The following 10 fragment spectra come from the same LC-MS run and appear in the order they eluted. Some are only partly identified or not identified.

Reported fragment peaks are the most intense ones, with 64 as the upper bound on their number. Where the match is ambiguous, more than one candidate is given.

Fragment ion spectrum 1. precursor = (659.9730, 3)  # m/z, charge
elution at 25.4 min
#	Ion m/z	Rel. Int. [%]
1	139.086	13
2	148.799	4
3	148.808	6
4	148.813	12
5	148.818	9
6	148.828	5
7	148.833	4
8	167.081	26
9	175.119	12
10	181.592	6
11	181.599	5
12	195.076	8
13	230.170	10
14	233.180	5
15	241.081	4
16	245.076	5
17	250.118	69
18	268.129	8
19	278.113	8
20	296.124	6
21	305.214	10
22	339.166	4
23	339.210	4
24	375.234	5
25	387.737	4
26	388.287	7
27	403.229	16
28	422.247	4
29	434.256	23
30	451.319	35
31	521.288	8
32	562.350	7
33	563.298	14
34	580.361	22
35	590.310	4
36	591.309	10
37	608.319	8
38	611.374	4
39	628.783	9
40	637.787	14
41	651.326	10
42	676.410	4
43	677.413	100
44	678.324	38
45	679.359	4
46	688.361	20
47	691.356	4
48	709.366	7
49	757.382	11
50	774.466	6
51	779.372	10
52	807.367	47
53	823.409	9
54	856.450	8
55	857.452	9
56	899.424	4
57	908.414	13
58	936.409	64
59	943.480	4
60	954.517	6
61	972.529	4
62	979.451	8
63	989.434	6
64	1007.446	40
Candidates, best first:
1) [TMTpro]-ESSTNNSVS[Phospho]PSESLR | 95%
Mods: a TMTpro tag on the N-terminus and phosphorylation on S9 | Protein's organism: Mus musculus
Assigned peaks: y1 (175.119); cleaved tag (305.214); y3 (375.234); b1 (434.256); b2 (521.288); b3-18 (590.310); y5 (591.309); b3 (608.319); y6 (688.361); b4-18 (691.356); b4 (709.366); y7-98 (757.382); b5 (823.409); y8-98 (856.450); y8-18 (936.409); y9-98 (943.480)

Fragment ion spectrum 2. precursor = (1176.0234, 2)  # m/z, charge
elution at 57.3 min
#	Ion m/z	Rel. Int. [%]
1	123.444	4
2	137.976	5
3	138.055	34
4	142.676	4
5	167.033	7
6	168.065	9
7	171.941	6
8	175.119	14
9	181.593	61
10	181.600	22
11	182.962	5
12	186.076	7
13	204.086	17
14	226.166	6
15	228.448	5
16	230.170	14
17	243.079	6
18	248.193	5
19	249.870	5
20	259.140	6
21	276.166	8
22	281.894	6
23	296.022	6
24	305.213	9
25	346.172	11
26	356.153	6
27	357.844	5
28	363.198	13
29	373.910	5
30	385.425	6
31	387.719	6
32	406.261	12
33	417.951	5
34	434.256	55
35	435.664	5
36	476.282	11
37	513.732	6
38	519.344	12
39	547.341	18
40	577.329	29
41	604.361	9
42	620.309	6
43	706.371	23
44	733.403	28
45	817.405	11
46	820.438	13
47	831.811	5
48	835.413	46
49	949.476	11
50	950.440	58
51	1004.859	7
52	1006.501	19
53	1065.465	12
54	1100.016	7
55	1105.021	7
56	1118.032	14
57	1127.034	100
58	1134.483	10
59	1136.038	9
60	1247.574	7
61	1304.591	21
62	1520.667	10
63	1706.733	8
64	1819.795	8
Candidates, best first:
1) [TMTpro]-ELGESEGLS[Phospho]DDEETISTR | 99%
Mods: a TMTpro tag on the N-terminus and phosphorylation on S9 | Protein's organism: Mus musculus
Assigned peaks: y1 (175.119); y2-17 (259.140); y2 (276.166); cleaved tag (305.213); y3-17 (346.172); y3 (363.198); a1 (406.261); b1 (434.256); y4 (476.282); a2 (519.344); b2 (547.341); y5 (577.329); b3 (604.361); y6 (706.371); b4 (733.403); y7-18 (817.405); b5 (820.438); y7 (835.413); b6 (949.476); y8 (950.440); b7 (1006.501); y9 (1065.465); prec-98^2 (1127.034); y10-98 (1134.483); y11-98 (1247.574); y12-98 (1304.591); y14-98 (1520.667); y16-98 (1706.733)

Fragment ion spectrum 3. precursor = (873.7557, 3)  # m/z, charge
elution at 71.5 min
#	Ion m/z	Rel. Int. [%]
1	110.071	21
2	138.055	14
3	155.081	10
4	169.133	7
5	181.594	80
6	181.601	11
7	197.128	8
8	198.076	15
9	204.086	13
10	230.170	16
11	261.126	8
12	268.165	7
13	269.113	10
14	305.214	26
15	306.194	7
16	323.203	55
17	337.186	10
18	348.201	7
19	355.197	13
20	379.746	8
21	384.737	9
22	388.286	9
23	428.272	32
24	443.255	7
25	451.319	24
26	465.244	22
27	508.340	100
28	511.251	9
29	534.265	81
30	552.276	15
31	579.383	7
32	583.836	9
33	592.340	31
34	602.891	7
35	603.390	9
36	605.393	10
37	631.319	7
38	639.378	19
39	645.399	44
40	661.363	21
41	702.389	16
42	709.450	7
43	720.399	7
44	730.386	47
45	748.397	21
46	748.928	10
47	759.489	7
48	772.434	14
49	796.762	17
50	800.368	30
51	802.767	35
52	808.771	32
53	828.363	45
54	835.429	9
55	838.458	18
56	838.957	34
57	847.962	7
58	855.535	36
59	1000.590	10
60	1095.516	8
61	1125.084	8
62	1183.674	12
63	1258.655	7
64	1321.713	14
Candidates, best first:
1) [TMTpro]-C[Carbamidomethyl]S[Phospho]PVPGLSSS[Phospho]PSGSPLHGK[TMTpro] | 50%
2) [TMTpro]-C[Carbamidomethyl]S[Phospho]PVPGLS[Phospho]SSPSGSPLHGK[TMTpro] | 30%
3) [TMTpro]-C[Carbamidomethyl]S[Phospho]PVPGLSS[Phospho]SPSGSPLHGK[TMTpro] | 20%
Positional isomers that this scan does not fully resolve.
Protein's organism: Mus musculus
Assigned peaks, taking the likeliest candidate: imm. H (110.071); int. PG (155.081); int. PV-28 (169.133); int. PV (197.128); int. PGL (268.165); cleaved tag (305.214); y3^2 (323.203); int. PLH (348.201); int. PGLS (355.197); y4^2 (379.746); y5^2 (428.272); y1 (451.319); b1 (465.244); y2 (508.340); b2-98 (534.265); y9^2 (592.340); b3-98 (631.319); y3 (645.399); b4-98 (730.386); a4 (800.368); b4 (828.363); y5 (855.535); b7 (1095.516); y9 (1183.674)

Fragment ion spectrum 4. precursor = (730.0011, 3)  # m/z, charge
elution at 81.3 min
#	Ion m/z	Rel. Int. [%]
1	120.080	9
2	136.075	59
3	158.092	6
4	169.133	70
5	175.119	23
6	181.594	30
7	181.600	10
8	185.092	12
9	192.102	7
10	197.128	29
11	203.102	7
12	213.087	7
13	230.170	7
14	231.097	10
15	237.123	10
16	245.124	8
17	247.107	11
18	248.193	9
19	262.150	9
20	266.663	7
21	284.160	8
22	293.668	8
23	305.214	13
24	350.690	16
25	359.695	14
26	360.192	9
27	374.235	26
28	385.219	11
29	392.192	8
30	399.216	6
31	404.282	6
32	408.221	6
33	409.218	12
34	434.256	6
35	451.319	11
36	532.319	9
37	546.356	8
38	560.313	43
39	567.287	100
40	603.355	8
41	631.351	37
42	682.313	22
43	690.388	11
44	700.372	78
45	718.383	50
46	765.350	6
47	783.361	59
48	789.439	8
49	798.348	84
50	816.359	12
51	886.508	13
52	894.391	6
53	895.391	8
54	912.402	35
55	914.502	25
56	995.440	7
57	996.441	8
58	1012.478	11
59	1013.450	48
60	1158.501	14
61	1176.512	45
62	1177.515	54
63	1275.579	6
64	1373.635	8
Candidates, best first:
1) [TMTpro]-S[Phospho]WASPVYTETDGTFSR | 99%
Mods: a TMTpro tag on the N-terminus and phosphorylation on S1 | Protein's organism: Mus musculus
Assigned peaks: imm. F (120.080); imm. Y (136.075); y1-17 (158.092); int. PV-28 (169.133); y1 (175.119); int. SP (185.092); int. PV (197.128); int. TE-28 (203.102); int. TE-18 (213.087); int. TE (231.097); y2-17 (245.124); y2 (262.150); int. SPV (284.160); cleaved tag (305.214); int. PVY (360.192); y3 (409.218); b2-98 (560.313); y5 (567.287); b3-98 (631.351); y6 (682.313); b4-98 (718.383); y7-18 (765.350); y7 (783.361); b4-18 (798.348); b4 (816.359); y8-18 (894.391); y8 (912.402); b6-98 (914.502); y9-18 (995.440); y9-18 iso1 (996.441); b6 (1012.478); y9 (1013.450); y10-18 (1158.501); y10 (1176.512); y10 iso1 (1177.515); y11 (1275.579)

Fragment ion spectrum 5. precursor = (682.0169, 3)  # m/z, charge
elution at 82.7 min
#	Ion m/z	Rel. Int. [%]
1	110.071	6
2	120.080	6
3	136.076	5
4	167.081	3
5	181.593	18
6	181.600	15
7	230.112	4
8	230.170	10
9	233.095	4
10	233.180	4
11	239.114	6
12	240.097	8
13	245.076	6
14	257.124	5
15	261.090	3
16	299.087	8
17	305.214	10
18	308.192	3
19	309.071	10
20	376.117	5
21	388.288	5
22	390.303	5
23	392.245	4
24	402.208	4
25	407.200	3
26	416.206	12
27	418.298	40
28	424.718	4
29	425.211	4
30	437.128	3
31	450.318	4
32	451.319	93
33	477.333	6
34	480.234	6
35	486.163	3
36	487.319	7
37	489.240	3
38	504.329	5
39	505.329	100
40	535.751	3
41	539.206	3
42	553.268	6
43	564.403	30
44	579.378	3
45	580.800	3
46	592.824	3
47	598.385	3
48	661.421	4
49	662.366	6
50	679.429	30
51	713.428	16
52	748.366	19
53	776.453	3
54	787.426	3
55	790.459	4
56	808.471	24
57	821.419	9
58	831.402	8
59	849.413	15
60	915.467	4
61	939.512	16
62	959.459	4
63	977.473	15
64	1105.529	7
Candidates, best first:
1) [TMTpro]-LSY[Phospho]TQQMEDLK[TMTpro] | 99%
Mods: a TMTpro tag on the N-terminus, phosphorylation on Y3 and a TMTpro tag on K11 | Protein's organism: Mus musculus
Assigned peaks: imm. Y (136.076); int. TQ (230.112); int. ME-28 (233.095); int. ED (245.076); int. QQ (257.124); int. ME (261.090); cleaved tag (305.214); int. MED (376.117); a1 (390.303); b1 (418.298); y1 (451.319); a2 (477.333); b2-18 (487.319); b2 (505.329); y2 (564.403); y3-18 (661.421); y3 (679.429); y4-18 (790.459); y4 (808.471); b4-18 (831.402); b4 (849.413); y5 (939.512); b5-18 (959.459); b5 (977.473); b6 (1105.529)

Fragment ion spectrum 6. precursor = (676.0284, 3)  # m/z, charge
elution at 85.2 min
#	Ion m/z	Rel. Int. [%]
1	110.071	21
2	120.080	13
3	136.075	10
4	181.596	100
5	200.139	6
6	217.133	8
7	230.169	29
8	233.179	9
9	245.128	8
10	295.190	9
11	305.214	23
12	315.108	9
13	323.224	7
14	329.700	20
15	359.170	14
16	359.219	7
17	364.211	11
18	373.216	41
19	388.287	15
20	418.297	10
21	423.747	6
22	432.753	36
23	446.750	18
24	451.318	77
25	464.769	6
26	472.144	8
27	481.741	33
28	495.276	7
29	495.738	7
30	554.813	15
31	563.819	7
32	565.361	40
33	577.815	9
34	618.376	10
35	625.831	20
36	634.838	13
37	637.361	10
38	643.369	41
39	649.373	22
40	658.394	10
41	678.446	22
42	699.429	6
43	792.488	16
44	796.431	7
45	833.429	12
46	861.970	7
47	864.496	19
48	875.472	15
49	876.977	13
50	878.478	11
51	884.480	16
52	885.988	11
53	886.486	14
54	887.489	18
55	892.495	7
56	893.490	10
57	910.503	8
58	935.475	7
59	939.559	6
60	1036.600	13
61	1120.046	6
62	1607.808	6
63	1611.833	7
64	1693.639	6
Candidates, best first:
1) [TMTpro]-RQS[Phospho]SFPFNLNK[TMTpro] | 90%
2) [TMTpro]-RQSS[Phospho]FPFNLNK[TMTpro] | 5%
Positional isomers that this scan does not fully resolve.
Mods: a TMTpro tag on the N-terminus, phosphorylation on S3 and a TMTpro tag on K11 | Protein's organism: Mus musculus
Assigned peaks, taking the likeliest candidate: imm. F (120.080); b2^2 (295.190); cleaved tag (305.214); b3-98^2 (329.700); int. PFN (359.170); b4-98^2 (373.216); b5-98^2 (446.750); y1 (451.318); b6-98^2 (495.276); b5^2 (495.738); y2 (565.361); b8-98^2 (625.831); prec-98^3 (643.369); b3-98 (658.394); y3 (678.446); y4 (792.488); b5-98 (892.495); y5 (939.559); y6 (1036.600)

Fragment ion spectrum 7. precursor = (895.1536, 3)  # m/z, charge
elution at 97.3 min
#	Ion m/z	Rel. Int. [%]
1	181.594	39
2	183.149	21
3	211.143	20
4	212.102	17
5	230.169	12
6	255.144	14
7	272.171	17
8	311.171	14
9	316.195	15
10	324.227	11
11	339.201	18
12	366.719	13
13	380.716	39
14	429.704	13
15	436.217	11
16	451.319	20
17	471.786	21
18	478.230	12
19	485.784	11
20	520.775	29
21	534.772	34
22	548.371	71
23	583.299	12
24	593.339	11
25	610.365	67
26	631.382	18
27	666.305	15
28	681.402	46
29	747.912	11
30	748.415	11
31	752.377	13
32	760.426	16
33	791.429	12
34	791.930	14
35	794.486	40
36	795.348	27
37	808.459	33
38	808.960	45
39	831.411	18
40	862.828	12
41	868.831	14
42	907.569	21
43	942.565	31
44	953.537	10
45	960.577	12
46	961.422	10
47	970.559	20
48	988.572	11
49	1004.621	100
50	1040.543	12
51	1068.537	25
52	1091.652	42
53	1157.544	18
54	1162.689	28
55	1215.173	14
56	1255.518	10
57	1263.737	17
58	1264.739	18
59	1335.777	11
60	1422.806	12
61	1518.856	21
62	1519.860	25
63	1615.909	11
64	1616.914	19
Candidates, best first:
1) [TMTpro]-TRS[Phospho]EPLPPSATASPLLAPLQPR | 80%
2) [TMTpro]-T[Phospho]RSEPLPPSATASPLLAPLQPR | 20%
Positional isomers that this scan does not fully resolve.
Assigned peaks, taking the likeliest candidate: int. PL-28 (183.149); int. PL (211.143); y2-17 (255.144); y2 (272.171); b3-98^2 (316.195); int. PLL (324.227); int. PLQ (339.201); b4-98^2 (380.716); b4^2 (429.704); b5^2 (478.230); b6-98^2 (485.784); b6^2 (534.772); b7^2 (583.299); y5-17 (593.339); y5 (610.365); b3-98 (631.382); y6 (681.402); b12-98^2 (747.912); b12-98^2 iso1 (748.415); b11-18^2 (752.377); b4-98 (760.426); b13-98^2 (791.429); b13-98^2 iso1 (791.930); y7 (794.486); y16^2 (808.459); y16^2 iso1 (808.960); b13-18^2 (831.411); y8 (907.569); b6-98 (970.559); y9 (1004.621); a6 (1040.543); b6 (1068.537); y10 (1091.652); y11 (1162.689); y12 (1263.737); y12 iso1 (1264.739); y15 (1518.856); y15 iso1 (1519.860); y16 (1615.909); y16 iso1 (1616.914)

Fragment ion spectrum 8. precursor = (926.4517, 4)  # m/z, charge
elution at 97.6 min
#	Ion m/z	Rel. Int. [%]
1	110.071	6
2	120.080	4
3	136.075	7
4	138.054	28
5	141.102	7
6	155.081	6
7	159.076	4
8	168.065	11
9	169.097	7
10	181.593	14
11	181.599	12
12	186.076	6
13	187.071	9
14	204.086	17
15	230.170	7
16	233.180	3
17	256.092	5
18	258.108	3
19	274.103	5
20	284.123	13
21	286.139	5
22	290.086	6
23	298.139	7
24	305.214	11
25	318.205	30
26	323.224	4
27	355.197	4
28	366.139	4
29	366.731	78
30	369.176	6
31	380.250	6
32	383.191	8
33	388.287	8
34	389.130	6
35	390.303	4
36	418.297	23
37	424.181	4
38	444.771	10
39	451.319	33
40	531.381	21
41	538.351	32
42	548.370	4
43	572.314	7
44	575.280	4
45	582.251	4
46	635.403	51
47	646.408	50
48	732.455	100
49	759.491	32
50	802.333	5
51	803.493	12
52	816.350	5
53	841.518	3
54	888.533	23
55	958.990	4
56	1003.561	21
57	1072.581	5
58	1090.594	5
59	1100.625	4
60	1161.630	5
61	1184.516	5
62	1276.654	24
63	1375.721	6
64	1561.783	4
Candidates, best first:
1) [TMTpro]-LIDLEDSADVGEQPGEVGYSGS[Phospho]PAEAPPSK[TMTpro] | 70%
2) [TMTpro]-LIDLEDSADVGEQPGEVGYS[Phospho]GSPAEAPPSK[TMTpro] | 20%
Positional isomers that this scan does not fully resolve.
Protein's organism: Mus musculus
Assigned peaks, taking the likeliest candidate: imm. Y (136.075); int. PA-28 (141.102); int. PG (155.081); int. SA (159.076); int. PA (169.097); int. AD (187.071); int. DSA-18 (256.092); int. EQ (258.108); int. DSA (274.103); int. PGE (284.123); int. ADV (286.139); int. PAE (298.139); cleaved tag (305.214); y3^2 (318.205); y4^2 (366.731); int. PAEA (369.176); int. PGEV (383.191); int. DSAD (389.130); a1 (390.303); b1 (418.297); y1 (451.319); b2 (531.381); y2 (538.351); y3 (635.403); b3 (646.408); y4 (732.455); b4 (759.491); y5 (803.493); b5 (888.533); b6 (1003.561); b7-18 (1072.581); b7 (1090.594); y8 (1100.625); b8 (1161.630); b9 (1276.654); b10 (1375.721); b12 (1561.783)

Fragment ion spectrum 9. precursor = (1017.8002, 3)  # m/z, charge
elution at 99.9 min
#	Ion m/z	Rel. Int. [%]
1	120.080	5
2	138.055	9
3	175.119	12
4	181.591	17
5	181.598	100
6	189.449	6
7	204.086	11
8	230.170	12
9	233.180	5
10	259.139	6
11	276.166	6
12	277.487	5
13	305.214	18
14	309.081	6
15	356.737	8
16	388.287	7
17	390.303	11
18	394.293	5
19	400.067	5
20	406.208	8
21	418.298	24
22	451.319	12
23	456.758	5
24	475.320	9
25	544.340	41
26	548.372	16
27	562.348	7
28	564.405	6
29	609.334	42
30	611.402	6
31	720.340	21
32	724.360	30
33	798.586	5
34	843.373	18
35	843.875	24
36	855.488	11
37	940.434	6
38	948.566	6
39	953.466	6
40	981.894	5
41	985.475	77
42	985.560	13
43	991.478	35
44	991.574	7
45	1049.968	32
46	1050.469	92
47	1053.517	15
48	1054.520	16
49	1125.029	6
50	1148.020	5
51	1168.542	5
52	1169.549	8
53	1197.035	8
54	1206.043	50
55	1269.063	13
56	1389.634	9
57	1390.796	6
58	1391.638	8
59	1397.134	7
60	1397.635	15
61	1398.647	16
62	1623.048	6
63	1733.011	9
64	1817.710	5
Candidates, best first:
1) [TMTpro]-LGS[Phospho]PVDGLQDMDRDDLTDDSVFTR | 99%
Mods: a TMTpro tag on the N-terminus and phosphorylation on S3 | Protein's organism: Mus musculus
Assigned peaks: imm. F (120.080); y1 (175.119); y2-17 (259.139); y2 (276.166); cleaved tag (305.214); a1 (390.303); y3-17 (406.208); b1 (418.298); b2 (475.320); b3-98 (544.340); y5 (609.334); y12^2 (720.340); y6 (724.360); y14^2 (843.373); y14^2 iso1 (843.875); b6-98 (855.488); y8 (940.434); b6 (953.466); y18^2 (1049.968); y9 (1053.517); y9 iso1 (1054.520); y20-18^2 (1148.020); y10 (1168.542); y10 iso1 (1169.549); y21-17^2 (1197.035)

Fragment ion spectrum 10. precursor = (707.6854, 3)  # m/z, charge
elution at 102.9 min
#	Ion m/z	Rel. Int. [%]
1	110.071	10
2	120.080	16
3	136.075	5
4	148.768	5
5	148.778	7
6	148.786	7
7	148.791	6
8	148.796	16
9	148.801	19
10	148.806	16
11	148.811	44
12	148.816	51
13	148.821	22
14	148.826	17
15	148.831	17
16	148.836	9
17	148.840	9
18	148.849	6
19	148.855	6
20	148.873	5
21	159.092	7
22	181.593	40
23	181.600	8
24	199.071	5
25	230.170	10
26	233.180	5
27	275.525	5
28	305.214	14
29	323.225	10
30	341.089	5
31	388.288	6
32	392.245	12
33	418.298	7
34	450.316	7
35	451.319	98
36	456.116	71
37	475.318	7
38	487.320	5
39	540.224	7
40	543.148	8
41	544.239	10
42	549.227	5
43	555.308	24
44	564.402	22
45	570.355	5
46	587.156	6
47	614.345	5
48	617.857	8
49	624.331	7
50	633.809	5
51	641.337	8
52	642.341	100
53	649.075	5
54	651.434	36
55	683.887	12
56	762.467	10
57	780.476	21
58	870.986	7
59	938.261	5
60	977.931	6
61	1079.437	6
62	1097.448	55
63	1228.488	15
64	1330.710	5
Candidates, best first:
1) [TMTpro]-SYSPY[Phospho]DMLESIK[TMTpro] | 99%
Mods: a TMTpro tag on the N-terminus, phosphorylation on Y5 and a TMTpro tag on K12 | Protein's organism: Mus musculus
Assigned peaks: imm. Y (136.075); cleaved tag (305.214); int. PY[Phospho] (341.089); b1 (392.245); y1 (451.319); int. PY[Phospho]D (456.116); int. SPY[Phospho]D (543.148); b2 (555.308); y2 (564.402); int. PY[Phospho]DM (587.156); a3 (614.345); b3-18 (624.331); b3 (642.341); y3 (651.434); y4-18 (762.467); y4 (780.476); b6-18 (1079.437); b6 (1097.448); b7 (1228.488)

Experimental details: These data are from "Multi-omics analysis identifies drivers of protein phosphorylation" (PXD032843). Sample species: Mus musculus. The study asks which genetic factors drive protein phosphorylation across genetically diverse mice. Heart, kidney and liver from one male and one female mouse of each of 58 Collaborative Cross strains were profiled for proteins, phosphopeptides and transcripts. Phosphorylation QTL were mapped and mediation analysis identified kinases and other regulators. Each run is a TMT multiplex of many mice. Urea lysis, reduction/alkylation, Lys-C/trypsin digestion, TMT16plex (heart, kidney) or TMT11plex (liver) labelling with pooled reference channel, Fe-NTA phosphopeptide enrichment; nanoLC on Orbitrap Eclipse/Lumos, SPS-MS3, FAIMS. Conditions of this sample: strain: Collaborative Cross strains (mixed in multiplex); material: heart; treatment: fasted 6 hours; extract: Fe-NTA phosphopeptide enrichment; multiplexed samples: male and female mice of 58 Collaborative Cross strains plus pooled reference. Digestion protease: trypsin. For these spectra the fragmentation method was HCD.